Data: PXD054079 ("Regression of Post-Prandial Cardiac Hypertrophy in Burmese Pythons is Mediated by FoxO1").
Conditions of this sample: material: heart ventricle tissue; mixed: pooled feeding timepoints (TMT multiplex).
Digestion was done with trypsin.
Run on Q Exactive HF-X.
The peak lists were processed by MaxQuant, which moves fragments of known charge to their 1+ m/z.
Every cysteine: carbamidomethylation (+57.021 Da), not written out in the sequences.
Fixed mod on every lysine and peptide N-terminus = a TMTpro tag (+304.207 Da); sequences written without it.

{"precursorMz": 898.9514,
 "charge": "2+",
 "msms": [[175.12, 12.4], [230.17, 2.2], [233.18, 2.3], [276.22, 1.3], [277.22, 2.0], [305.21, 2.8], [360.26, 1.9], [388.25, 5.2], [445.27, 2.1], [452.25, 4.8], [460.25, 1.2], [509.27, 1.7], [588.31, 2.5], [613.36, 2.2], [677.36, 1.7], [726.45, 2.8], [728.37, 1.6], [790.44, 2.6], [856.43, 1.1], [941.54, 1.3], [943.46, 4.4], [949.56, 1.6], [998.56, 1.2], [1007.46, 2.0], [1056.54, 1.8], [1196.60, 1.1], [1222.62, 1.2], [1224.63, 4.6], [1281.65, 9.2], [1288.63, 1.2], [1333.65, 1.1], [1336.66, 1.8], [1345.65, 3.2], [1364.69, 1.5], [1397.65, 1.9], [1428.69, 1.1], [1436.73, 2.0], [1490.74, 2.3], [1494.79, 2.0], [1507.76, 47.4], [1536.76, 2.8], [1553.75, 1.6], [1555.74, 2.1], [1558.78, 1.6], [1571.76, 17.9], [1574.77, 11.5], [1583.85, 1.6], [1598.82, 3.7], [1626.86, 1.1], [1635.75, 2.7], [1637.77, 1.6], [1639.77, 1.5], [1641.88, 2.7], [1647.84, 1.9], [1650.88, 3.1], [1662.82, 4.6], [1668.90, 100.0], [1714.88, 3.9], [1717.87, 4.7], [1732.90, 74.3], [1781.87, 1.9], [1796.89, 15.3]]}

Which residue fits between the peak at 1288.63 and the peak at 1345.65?
The difference is 57.02, which corresponds to glycine (G), residue mass 57.02.

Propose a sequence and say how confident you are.
M(ox)GPALSQGM(ox)GAGLDR - 99%

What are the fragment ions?
| m/z | ion |
|---|---|
| 175.12 | y(1) |
| 460.25 | y(4) |
| 588.31 | y(6) |
| 1007.46 | y(10) |
| 1288.63 | y(13) |
| 1345.65 | y(14) |
| 452.25 | b(1) |
| 509.27 | b(2) |
| 677.36 | b(4) |
| 790.44 | b(5) |
| 1507.76 | b(13) |
| 728.37 | y(8)-64 |
| 856.43 | y(9)-64 |
| 943.46 | y(10)-64 |
| 1056.54 | y(11)-64 |
| 1224.63 | y(13)-64 |
| 1281.65 | y(14)-64 |
| 445.27 | b(2)-64 |
| 613.36 | b(4)-64 |
| 726.45 | b(5)-64 |
| 941.54 | b(7)-64 |
| 998.56 | b(8)-64 |
| 1558.78 | b(14)-64 |
| 1796.89 | parent |
| 305.21 | cleaved tag |